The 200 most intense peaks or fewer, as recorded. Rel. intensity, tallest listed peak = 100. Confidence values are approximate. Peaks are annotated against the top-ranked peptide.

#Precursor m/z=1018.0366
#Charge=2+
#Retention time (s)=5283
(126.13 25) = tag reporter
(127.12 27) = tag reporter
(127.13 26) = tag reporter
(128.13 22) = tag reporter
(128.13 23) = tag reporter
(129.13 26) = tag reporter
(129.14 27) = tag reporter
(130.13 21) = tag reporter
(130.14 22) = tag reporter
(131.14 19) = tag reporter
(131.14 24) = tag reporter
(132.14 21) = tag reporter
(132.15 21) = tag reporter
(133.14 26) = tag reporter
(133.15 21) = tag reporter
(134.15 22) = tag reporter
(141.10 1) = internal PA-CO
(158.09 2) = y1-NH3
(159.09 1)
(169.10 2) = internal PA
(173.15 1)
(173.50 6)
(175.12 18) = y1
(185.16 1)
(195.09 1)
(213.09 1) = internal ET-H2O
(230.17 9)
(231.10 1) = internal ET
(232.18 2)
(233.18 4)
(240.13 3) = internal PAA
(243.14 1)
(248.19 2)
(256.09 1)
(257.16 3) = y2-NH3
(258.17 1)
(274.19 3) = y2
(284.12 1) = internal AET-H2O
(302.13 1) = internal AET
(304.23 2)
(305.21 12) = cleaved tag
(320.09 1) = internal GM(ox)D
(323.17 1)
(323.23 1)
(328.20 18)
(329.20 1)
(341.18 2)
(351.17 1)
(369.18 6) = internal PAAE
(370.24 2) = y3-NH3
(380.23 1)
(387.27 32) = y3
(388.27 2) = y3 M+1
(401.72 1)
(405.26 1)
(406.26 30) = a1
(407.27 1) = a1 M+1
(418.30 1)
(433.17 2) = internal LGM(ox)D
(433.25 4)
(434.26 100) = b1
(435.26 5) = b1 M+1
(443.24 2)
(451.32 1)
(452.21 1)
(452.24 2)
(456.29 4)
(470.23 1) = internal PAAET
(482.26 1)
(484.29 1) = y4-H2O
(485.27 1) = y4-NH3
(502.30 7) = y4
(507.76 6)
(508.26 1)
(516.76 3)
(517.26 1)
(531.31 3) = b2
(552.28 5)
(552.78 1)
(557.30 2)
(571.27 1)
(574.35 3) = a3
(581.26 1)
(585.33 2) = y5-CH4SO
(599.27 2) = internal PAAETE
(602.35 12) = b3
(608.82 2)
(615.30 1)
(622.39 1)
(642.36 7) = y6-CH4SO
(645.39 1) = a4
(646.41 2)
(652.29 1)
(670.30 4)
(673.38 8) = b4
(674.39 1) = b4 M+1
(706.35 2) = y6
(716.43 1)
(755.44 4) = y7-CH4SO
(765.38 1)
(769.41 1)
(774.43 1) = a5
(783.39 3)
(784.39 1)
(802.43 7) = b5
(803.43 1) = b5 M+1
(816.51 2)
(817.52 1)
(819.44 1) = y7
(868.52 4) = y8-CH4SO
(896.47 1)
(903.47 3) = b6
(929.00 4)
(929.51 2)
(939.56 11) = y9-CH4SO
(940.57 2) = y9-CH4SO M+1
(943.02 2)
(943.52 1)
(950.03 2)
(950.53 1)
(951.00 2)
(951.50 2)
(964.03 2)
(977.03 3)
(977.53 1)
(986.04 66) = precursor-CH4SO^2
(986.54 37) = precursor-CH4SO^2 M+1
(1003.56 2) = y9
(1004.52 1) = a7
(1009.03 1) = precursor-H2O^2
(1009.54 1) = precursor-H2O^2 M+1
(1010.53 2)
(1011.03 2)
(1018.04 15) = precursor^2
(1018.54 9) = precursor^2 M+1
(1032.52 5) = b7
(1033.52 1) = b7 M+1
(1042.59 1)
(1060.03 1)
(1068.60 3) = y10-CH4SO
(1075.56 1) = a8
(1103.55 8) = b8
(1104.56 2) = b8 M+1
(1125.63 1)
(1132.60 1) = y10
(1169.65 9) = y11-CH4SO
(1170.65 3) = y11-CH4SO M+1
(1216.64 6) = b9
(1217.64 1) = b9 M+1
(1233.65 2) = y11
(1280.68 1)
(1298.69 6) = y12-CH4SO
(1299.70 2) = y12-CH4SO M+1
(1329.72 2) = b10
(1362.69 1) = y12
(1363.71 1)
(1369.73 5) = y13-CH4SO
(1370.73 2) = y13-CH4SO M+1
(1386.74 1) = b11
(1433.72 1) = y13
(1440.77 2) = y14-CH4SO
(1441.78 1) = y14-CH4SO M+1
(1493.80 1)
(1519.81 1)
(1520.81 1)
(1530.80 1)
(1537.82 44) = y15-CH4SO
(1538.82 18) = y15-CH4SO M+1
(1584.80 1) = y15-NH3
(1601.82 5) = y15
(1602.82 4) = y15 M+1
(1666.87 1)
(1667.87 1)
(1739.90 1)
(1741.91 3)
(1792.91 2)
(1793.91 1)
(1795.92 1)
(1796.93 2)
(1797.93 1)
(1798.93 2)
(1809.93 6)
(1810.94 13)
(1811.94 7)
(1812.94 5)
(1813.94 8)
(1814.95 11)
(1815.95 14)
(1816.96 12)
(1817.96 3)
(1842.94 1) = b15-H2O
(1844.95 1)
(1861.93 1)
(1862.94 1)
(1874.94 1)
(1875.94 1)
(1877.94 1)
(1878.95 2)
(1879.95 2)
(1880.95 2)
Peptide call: (tmtpro)-EPAAETEALLGM(ox)DLVR - high
Modified residues: a TMTpro tag on the N-terminus and oxidation on M12 | Elemental formula: C81[13C]7H148N20[15N]2O30S | Precursor mass error: -2.0 ppm | Intensity explained: 79% | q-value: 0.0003 | Organism: Rattus norvegicus

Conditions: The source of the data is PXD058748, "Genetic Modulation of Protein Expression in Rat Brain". Sample organism: Rattus norvegicus. Conditions of this sample: material: whole brain. Peptides were generated by digestion with trypsin. Instrument and fragmentation method: Orbitrap Fusion, HCD.